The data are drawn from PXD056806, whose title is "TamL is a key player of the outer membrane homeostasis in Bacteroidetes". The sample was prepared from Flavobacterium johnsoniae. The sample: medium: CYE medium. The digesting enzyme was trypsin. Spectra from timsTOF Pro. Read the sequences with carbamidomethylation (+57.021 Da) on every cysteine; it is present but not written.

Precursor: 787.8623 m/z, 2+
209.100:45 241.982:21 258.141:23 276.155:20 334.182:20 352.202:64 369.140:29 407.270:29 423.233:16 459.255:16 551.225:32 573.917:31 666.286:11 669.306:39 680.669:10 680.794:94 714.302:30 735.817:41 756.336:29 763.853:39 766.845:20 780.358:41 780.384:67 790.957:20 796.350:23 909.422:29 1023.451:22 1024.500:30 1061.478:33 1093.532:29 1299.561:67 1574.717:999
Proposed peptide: TLHAEDLMICDEK (almost certain)
Theoretical neutral mass: 1573.7116 Da; Mass error: -1.0 ppm; Explained intensity: 70%; Measured neutral mass: 1573.710 Da; Residues the ladder does not order: T1-L2, D6-L7, M8-I9, C10-D11, E12-K13
Ions assigned: 258.141 -> y2-H2O | 276.155 -> y2 | 334.182 -> b3-H2O | 352.202 -> b3 | 423.233 -> b4 | 680.794 -> y11 2+ | 780.384 -> b7 | 1023.451 -> y8 | 1024.500 -> b9 | 1299.561 -> b11 | 1574.717 -> prec